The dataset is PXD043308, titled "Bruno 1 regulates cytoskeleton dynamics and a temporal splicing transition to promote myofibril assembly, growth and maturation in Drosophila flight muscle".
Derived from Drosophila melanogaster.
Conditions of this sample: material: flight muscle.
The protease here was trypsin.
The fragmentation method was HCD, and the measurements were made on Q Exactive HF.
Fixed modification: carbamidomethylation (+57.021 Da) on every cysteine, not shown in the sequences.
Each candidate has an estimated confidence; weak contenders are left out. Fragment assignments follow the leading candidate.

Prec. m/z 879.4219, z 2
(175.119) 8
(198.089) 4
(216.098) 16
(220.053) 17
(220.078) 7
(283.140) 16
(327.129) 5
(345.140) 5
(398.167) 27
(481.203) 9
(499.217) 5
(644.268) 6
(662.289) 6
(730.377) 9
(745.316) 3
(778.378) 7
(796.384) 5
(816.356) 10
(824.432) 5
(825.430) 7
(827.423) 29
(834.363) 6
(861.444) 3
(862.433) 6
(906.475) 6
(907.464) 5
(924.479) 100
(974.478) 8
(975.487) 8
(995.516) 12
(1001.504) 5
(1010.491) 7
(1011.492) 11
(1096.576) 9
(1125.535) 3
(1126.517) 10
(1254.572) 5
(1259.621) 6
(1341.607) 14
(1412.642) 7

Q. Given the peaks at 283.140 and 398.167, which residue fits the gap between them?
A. Spacing 115.027 -> aspartate (D), residue mass 115.027.

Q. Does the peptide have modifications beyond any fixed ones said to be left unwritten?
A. No, nothing to report.

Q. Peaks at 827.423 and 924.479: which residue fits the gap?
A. The two peaks differ by 97.056; this matches proline (P), residue mass 97.053.

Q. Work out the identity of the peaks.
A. 730.38 -> y7, 827.42 -> y8 +P, 924.48 -> y9 +P, 995.52 -> y10 +A, 1096.58 -> y11 +T, 1259.62 -> y12 +Y, 283.14 -> b3 +PGQ, 398.17 -> b4 +D, 499.22 -> b5 +T, 662.29 -> b6 +Y, 834.36 -> b8 +TA, 1125.54 -> b11 +PPP, 906.48 -> y9-H2O, 907.46 -> y9-NH3, 481.20 -> b5-H2O, 644.27 -> b6-H2O, 745.32 -> b7-H2O, 816.36 -> b8-H2O, 327.13 -> internal-QDT-H2O, 345.14 -> internal-QDT

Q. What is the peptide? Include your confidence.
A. PGQDTYTAPPPSGENVK
Assignment confidence: near certain, 99%
Lower-ranked matches: nothing close

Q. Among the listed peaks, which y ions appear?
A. y7, y8, y9, y10, y11 and y12.

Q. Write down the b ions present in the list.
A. b3, b4, b5, b6, b8 and b11.